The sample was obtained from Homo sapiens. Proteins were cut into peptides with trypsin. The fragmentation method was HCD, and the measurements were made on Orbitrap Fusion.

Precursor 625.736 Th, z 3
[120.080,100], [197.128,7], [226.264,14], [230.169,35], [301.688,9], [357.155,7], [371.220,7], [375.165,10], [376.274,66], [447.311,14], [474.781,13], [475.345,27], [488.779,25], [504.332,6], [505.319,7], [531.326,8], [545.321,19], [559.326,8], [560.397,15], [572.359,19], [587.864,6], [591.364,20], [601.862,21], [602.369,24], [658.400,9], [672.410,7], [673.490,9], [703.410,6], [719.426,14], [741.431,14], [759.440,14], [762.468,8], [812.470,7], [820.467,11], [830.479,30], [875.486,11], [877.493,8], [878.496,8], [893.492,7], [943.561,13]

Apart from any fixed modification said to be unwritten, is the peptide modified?
Yes, this peptide has a TMT 6/10/11-plex tag on the N-terminus, a TMT 6/10/11-plex tag on K1 and a TMT 6/10/11-plex tag on K10.

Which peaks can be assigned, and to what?
y1 376.274, intact tag 230.169, b3-NH3 830.479, b4(2+) 488.779, b6(2+) iso1 602.369, b6(2+) 601.862, b5(2+) 545.321, y3 560.397, y2 447.311, b7(2+) 658.400

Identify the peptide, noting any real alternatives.
[+229.1629]-K[+229.1629]MEELLLLAK[+229.1629]
Posterior probability: 99%

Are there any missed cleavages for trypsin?
Yes, 1: after K1.

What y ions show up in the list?
y1, y2 and y3.

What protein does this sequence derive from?
Transmembrane protein 62 (TMEM62, Q0P6H9), residues 208 to 217.